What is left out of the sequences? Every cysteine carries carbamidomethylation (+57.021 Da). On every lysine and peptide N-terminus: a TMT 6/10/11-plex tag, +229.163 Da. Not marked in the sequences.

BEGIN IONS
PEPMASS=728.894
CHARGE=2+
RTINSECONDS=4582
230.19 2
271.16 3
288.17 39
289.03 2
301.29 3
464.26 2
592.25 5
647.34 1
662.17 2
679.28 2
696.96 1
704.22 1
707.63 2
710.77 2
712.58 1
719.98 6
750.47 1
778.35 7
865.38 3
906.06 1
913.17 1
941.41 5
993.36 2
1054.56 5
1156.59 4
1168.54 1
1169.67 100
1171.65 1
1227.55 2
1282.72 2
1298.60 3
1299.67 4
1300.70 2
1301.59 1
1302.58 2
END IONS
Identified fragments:
| m/z | ion |
|---|---|
| 288.17 | y2 +LR |
| 679.28 | y5 +YLD |
| 865.38 | y6 +W |
| 993.36 | y7 +Q |
| 1156.59 | y8 +Y |
| 301.29 | b1 +A |
| 464.26 | b2 +Y |
| 592.25 | b3 +Q |
| 778.35 | b4 +W |
| 941.41 | b5 +Y |
| 1054.56 | b6 +L |
| 1169.67 | b7 +D |
| 1282.72 | b8 +L |
| 271.16 | y2-17 |
| 719.98 | precursor-18^2 |
Assignment: AYQWYLDLR
Confidence in the match: firm
Not ruled out: none close
Modified residues: only the fixed ones
Chemical formula: C67[13C]4H102N15[15N]O17
Calculated mass: 1455.7713 Da
Explained intensity: 85%
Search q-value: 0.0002
Measured neutral mass: 1455.773 Da
Residues the ladder does not order: none

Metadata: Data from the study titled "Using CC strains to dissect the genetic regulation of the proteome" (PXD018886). The sample was obtained from Mus musculus. Experimental condition: material: liver; strain: Collaborative Cross inbred strains (mixed); mixed: 10 Collaborative Cross mice of both sexes plus pooled reference channel. Digested with trypsin. Acquired on Orbitrap Fusion Lumos with CID. Low-resolution MS/MS; allow 0.5 m/z on fragment masses.